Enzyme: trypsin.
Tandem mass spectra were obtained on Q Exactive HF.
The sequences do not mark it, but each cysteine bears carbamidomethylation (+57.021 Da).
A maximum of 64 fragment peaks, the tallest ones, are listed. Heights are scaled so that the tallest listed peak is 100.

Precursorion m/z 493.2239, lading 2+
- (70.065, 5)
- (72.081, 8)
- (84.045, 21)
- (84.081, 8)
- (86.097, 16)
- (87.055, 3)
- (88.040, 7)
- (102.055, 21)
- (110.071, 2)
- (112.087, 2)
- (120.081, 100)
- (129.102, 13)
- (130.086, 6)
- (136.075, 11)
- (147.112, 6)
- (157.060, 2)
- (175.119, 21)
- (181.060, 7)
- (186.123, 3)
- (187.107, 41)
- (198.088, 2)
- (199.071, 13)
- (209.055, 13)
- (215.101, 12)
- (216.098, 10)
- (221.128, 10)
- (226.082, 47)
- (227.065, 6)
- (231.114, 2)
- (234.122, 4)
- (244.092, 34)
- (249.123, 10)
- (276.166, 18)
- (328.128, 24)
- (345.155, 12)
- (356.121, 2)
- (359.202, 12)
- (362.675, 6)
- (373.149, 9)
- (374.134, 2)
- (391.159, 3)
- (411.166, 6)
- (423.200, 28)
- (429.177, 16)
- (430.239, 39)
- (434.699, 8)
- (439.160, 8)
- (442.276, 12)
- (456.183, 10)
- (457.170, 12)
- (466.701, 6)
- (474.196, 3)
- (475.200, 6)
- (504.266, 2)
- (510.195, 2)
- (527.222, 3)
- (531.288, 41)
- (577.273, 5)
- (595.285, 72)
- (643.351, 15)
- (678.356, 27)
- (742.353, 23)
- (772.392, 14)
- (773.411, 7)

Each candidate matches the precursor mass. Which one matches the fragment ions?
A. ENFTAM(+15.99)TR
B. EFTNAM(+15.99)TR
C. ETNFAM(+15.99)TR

A, sequence ENFTAM(+15.99)TR. For the b and y ions, the match counts are 7 for A, 3 for B and 3 for C.

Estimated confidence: 99%
Peaks accounted for:
- y1 +R, 175.119
- y2 +T, 276.166
- y3 +M(+15.99), 423.200
- y5 +TA, 595.285
- y6 +F, 742.353
- b2 +EN, 244.092
- b3 +F, 391.159
- y3-CH4SO, 359.202
- y4-CH4SO, 430.239
- y5-CH4SO, 531.288
- y5-H2O, 577.273
- y6-CH4SO, 678.356
- y6-H2O^2, 362.675
- b2-H2O, 226.082
- b2-NH3, 227.065
- b3-H2O, 373.149
- b3-NH3, 374.134
- b4-H2O, 474.196
- a1, 102.055
- a2, 216.098
- internal FT-CO, 221.128
- internal FT-H2O, 231.114
- internal FT, 249.123
- immonium E-H2O, 84.045
- immonium N, 87.055
- immonium R-NH3, 112.087
- immonium F, 120.081